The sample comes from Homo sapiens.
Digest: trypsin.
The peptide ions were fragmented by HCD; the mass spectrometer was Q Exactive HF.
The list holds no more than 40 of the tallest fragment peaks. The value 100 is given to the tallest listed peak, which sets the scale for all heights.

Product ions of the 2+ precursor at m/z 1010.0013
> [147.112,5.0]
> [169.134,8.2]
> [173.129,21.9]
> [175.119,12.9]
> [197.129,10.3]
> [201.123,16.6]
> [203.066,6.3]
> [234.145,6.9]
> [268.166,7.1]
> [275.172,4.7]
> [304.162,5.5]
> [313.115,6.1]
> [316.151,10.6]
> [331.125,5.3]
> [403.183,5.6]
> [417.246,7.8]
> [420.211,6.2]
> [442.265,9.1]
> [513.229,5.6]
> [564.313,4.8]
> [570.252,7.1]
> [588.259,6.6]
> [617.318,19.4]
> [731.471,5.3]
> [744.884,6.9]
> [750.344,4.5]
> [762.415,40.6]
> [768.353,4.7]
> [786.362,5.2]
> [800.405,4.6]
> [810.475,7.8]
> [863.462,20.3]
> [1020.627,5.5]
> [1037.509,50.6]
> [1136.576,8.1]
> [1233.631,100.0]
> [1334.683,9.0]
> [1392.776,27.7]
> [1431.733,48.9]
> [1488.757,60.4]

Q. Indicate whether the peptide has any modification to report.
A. Yes. Mods: propionamide on C11.

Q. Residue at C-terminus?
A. Residue: arginine (R).

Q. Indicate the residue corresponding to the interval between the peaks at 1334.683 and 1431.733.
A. Gap: 97.050 | Match: proline (P) | Residue mass: 97.053

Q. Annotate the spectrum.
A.
175.119,y1+
304.162,y2+
417.246,y3+
564.313,y4+
762.415,y6+
863.462,y7+
1037.509,y8+
1136.576,y9+
1233.631,y10+
617.318,y10++
1334.683,y11+
1431.733,y12+
1488.757,y13+
744.884,y13++
201.123,b2+
316.151,b3+
403.183,b4+
588.259,b6+
786.362,b8+
513.229,b5-H2O+
570.252,b6-H2O+
768.353,b8-H2O+
173.129,a2+
169.134,internal PV-CO
197.129,internal PV
203.066,internal DS
313.115,internal DSQ-H2O
331.125,internal DSQ

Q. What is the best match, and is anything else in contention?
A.
  TVDSQGPTPVC[Propionamide]TPTFLER (confidence 90%)

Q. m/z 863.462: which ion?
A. m/z 863.462 is labelled y7+, which refers to the last 7 residues (TPTFLER), charge 1+.